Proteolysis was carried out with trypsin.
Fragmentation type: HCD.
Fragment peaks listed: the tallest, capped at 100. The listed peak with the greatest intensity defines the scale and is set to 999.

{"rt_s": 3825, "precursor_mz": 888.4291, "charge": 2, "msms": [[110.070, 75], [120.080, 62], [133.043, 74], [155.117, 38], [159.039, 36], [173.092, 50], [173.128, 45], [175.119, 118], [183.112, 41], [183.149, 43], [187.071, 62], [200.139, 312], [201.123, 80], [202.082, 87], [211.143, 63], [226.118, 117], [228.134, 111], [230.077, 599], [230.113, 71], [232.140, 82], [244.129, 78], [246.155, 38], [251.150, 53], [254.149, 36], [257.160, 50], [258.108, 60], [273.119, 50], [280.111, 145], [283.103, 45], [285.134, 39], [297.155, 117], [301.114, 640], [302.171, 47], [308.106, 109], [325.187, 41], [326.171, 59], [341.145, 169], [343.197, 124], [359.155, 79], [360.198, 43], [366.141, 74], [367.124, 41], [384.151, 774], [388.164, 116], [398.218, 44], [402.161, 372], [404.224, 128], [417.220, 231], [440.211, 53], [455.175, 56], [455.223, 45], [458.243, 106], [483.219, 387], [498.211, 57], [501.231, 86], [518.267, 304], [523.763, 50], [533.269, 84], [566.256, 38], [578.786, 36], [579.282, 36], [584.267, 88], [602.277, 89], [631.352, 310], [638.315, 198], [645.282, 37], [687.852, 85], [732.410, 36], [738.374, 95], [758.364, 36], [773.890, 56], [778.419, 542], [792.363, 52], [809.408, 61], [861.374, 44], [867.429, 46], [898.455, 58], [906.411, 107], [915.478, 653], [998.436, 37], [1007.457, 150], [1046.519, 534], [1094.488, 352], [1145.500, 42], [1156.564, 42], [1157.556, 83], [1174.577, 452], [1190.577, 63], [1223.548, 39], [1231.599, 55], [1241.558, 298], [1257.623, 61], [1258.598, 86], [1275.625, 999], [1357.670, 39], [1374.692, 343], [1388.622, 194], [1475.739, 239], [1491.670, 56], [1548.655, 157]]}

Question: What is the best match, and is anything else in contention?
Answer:
1) [Carbamyl]-DAATVTQMHFLTGQGR - 0.99

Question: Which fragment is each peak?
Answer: {"175.12": "y1", "232.14": "y2", "360.20": "y3", "417.22": "y4", "518.27": "y5", "631.35": "y6", "778.42": "y7", "915.48": "y8", "458.24": "y8²⁺", "1046.52": "y9", "523.76": "y9²⁺", "1174.58": "y10", "1275.63": "y11", "638.32": "y11²⁺", "1374.69": "y12", "687.85": "y12²⁺", "1475.74": "y13", "738.37": "y13²⁺", "773.89": "y14²⁺", "809.41": "y15²⁺", "159.04": "b1", "230.08": "b2", "301.11": "b3", "402.16": "b4", "501.23": "b5", "602.28": "b6", "861.37": "b8", "998.44": "b9", "1145.50": "b10", "898.46": "y8-NH3", "1156.56": "y10-H2O", "1157.56": "y10-NH3", "578.79": "y10-H2O²⁺", "579.28": "y10-NH3²⁺", "1257.62": "y11-H2O", "1357.67": "y12-NH3", "283.10": "b3-H2O", "384.15": "b4-H2O", "483.22": "b5-H2O", "584.27": "b6-H2O", "1241.56": "b11-NH3", "792.36": "b15-H2O²⁺", "202.08": "a2", "273.12": "a3", "173.09": "internal AT", "173.13": "internal TV-CO", "183.11": "internal TV-H2O", "201.12": "internal TV", "226.12": "internal AAT-H2O", "230.11": "internal TQ", "244.13": "internal AAT", "285.13": "internal HF", "302.17": "internal TVT", "343.20": "internal AATV", "398.22": "internal HFL", "498.21": "internal TQMH", "110.07": "imm. H", "120.08": "imm. F"}

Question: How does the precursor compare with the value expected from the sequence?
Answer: Calc. m/z 888.4283, error +0.9 ppm.

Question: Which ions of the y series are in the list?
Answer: y1, y2, y3, y4, y5, y6, y7, y8, y9, y10, y11, y12, y13, y14 and y15.

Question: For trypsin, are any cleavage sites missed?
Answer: Missed cleavages: none.

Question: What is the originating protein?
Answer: Lethal(2) giant larvae protein homolog 1 (LLGL1, Q15334), residues 74 to 89.